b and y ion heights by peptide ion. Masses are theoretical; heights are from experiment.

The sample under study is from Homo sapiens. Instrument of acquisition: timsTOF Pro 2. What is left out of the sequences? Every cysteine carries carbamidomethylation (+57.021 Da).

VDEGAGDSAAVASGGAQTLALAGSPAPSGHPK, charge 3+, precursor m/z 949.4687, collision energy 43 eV
401.167   51% = b4
472.204   29% = b5
503.259   100% = y11^2+
622.331   17% = y6
644.252   59% = b7
731.284   32% = b8
790.421   52% = y8
802.321   56% = b9
873.358   69% = b10
877.453   52% = y9
902.471   55% = y20^2+
934.474   88% = y10
937.990   72% = y21^2+
972.427   50% = b11
987.524   17% = y22^2+
1005.511   66% = y11
1023.042   49% = y23^2+
1043.464   21% = b12
1058.561   52% = y24^2+
1102.077   43% = y25^2+
1118.595   23% = y12
1130.496   65% = b13
1188.101   41% = y27^2+
1189.632   43% = y13
1244.539   57% = b15
1252.130   42% = y29^2+
1403.764   44% = y15
1531.823   29% = y16

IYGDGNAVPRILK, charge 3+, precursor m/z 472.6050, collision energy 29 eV
260.197   67% = y2
522.267   56% = b10^2+
529.382   62% = y4
541.819   39% = y10^2+
570.330   77% = y11^2+
626.435   100% = y5
651.862   93% = y12^2+
691.305   42% = b7
725.503   77% = y6
796.540   17% = y7
887.426   60% = b9
910.583   43% = y8
967.605   12% = y9
1043.527   63% = b10
1082.632   29% = y10
1139.653   22% = y11

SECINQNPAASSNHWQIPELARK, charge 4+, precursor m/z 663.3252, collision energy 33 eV
357.219   66% = y6^2+
374.251   48% = y3
377.113   89% = b3
477.790   50% = y8^2+
487.335   41% = y4
490.197   47% = b4
604.240   39% = b5
616.378   65% = y5
696.381   67% = y11^2+
713.430   100% = y6
732.298   37% = b6
739.897   50% = y12^2+
783.413   40% = y13^2+
818.931   50% = y14^2+
826.515   49% = y7
846.341   31% = b7
854.450   42% = y15^2+
902.976   52% = y16^2+
912.890   52% = b16^2+
954.573   24% = y8
959.998   50% = y17^2+
1081.048   40% = y19^2+
1085.468   15% = b10
1140.652   33% = y9

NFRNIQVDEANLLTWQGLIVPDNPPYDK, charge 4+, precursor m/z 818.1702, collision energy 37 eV
387.206   19% = b6^2+
436.741   27% = b7^2+
473.219   75% = y8^2+
494.254   25% = b8^2+
522.256   25% = y4
522.753   19% = y9^2+
532.263   16% = b4
558.775   23% = b9^2+
594.294   24% = b10^2+
619.309   30% = y5
645.347   19% = b5
651.315   23% = b11^2+
707.857   100% = b12^2+
728.378   29% = y13^2+
733.352   28% = y6
764.399   22% = b13^2+
773.405   22% = b6
814.923   10% = b14^2+
821.417   22% = y14^2+
848.378   5% = y7
872.474   17% = b7
907.963   17% = b15^2+
945.431   82% = y8
971.992   9% = b16^2+
987.501   9% = b8
1000.503   13% = b17^2+
1044.500   30% = y9
1057.045   24% = b18^2+
1113.587   23% = b19^2+
1116.543   13% = b9
1157.584   15% = y10
1187.580   25% = b10
1211.647   17% = b21^2+
1301.623   15% = b11
1327.689   25% = y12
1369.705   16% = y24^2+
1414.707   2% = b12
1455.748   17% = y13
1527.791   4% = b13

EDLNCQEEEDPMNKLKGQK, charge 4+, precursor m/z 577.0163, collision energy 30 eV
408.259   52% = y7^2+
472.204   61% = b4
522.305   94% = y9^2+
573.372   66% = y5
579.819   78% = y10^2+
632.234   28% = b5
644.340   100% = y11^2+
708.861   68% = y12^2+
773.383   58% = y13^2+
815.510   40% = y7
889.336   38% = b7
917.427   21% = y15^2+
946.550   5% = y8
1018.378   54% = b8
1043.603   21% = y9
1158.630   22% = y10

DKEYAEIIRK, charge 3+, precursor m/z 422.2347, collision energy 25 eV
244.129   48% = b2
303.214   57% = y2
373.172   41% = b3
416.298   100% = y3
446.766   75% = y7^2+
511.287   63% = y8^2+
529.382   55% = y4
536.235   73% = b4
575.335   52% = y9^2+
607.272   81% = b5
658.425   57% = y5
729.462   68% = y6
736.315   71% = b6
892.525   15% = y7
1021.568   50% = y8

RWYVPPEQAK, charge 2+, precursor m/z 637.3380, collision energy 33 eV
346.208   83% = y3
506.251   51% = b3
572.304   43% = y5
605.319   100% = b4
669.357   47% = y6
702.372   45% = b5
768.425   65% = y7
928.468   48% = b7
1056.526   28% = b8
1127.563   27% = b9

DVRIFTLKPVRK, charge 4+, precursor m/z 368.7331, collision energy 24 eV
303.214   72% = y2
371.204   95% = b3
402.282   100% = y3
484.288   65% = b4
494.819   68% = y8^2+
499.335   76% = y4
627.430   69% = y5
740.514   65% = y6
841.562   25% = y7

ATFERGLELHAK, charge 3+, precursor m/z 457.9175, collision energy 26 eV
355.209   31% = y3
462.275   28% = y8^2+
468.293   22% = y4
526.796   26% = y9^2+
600.330   100% = y10^2+
650.854   82% = y11^2+
767.441   15% = y7
1017.536   9% = b9

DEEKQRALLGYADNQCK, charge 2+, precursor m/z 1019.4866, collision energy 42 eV
549.245   100% = y4
664.272   59% = y5
955.394   41% = y8
1083.579   63% = b9
1374.701   98% = b12
1489.728   49% = b13

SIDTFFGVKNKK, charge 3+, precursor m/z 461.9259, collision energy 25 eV
201.123   88% = b2
484.290   73% = y8^2+
498.263   54% = b9^2+
517.346   58% = y4
534.814   63% = y9^2+
592.327   100% = y10^2+
616.414   54% = y5
619.332   51% = b11^2+
648.869   67% = y11^2+
673.436   34% = y6
820.504   55% = y7
967.572   37% = y8